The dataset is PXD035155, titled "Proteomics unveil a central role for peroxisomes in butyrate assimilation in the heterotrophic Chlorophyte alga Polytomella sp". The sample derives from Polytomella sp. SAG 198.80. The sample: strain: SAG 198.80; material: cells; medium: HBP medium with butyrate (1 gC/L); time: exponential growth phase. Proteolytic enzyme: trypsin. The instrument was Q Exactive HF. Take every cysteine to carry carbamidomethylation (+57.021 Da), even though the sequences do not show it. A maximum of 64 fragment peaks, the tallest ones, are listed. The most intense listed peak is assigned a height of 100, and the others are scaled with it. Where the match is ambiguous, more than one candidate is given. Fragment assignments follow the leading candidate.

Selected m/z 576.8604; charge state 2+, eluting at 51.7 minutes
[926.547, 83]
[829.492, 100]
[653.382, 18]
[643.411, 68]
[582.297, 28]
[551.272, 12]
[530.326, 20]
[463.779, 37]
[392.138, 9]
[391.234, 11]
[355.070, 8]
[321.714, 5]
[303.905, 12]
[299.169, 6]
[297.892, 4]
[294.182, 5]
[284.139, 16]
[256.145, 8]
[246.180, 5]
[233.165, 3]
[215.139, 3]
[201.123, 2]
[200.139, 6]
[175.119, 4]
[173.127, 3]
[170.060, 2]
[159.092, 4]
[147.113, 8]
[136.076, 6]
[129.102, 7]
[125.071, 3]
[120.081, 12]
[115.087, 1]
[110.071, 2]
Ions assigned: 147.113 y1 +K | 246.180 y2 +V | 530.326 y5 +NAV | 643.411 y6 +L | 829.492 y7 +W | 926.547 y8 +P | 463.779 y8++ | 129.102 y1-H2O | 256.145 int. PW-CO | 284.139 int. PW | 299.169 int. LNA | 159.092 immonium W
Top hit: LLPWLNAVVK
Conf.: secure, 99%
Competing matches: -
Chemical formula: C57H93N13O12 | Precursor mass error: -0.4 ppm | Explained intensity: 69% | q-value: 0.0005 | Source protein: Small-subunit processome Utp12 domain-containing protein (PPAR00522_LOCUS9798, A0A7S0YFI3) | Precursor neutral mass: 1151.706 Da | Residues the ladder does not order: N6-V8